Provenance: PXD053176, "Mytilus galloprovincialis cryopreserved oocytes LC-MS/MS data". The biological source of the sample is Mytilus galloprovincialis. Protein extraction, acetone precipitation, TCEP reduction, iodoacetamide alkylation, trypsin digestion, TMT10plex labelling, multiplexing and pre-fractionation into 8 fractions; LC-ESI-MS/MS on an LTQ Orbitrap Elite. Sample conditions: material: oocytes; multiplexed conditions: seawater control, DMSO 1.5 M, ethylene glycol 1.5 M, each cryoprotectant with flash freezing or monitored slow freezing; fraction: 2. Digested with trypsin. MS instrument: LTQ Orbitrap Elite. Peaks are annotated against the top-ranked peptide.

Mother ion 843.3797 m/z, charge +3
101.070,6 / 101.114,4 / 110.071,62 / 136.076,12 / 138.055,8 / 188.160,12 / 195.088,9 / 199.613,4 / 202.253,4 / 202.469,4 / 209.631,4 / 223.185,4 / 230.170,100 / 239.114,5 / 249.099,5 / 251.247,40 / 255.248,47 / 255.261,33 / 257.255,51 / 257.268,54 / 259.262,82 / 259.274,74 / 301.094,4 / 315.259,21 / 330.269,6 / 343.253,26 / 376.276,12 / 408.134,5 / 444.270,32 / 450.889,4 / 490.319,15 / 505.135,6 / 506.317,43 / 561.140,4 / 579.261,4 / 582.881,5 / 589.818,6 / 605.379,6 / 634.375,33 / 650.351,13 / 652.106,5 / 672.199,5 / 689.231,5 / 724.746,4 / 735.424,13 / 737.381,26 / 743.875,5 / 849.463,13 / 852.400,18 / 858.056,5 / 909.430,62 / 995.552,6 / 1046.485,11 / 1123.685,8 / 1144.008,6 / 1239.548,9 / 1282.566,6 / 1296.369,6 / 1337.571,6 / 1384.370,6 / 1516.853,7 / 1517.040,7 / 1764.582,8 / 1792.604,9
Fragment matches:
m/z 101.070: immonium Q
m/z 110.071: immonium H
m/z 136.076: immonium Y
m/z 230.170: intact tag
m/z 315.259: a1
m/z 343.253: b1
m/z 376.276: y1
m/z 490.319: y2
m/z 505.135: int NC(cam)DD
m/z 506.317: b2
m/z 579.261: y8-H2O++
m/z 634.375: b3
m/z 650.351: y3
m/z 735.424: b4
m/z 737.381: y4
m/z 849.463: b5
m/z 852.400: y5
m/z 909.430: y6
m/z 1046.485: y7
m/z 1239.548: b8
Putative peptide: (tmt)-LYQTNC(cam)DDNEHGDSC(cam)NK(tmt)
Confidence: high, 99%
Formula: C96[13C]8H160N28[15N]2O39S2; Calculated monoisotopic mass: 2527.1109 Da; Error: +2.5 ppm; Matched intensity: 45%; Neutral mass: 2527.117 Da; Order not fixed by the main ion series: C6-D8, N9-E10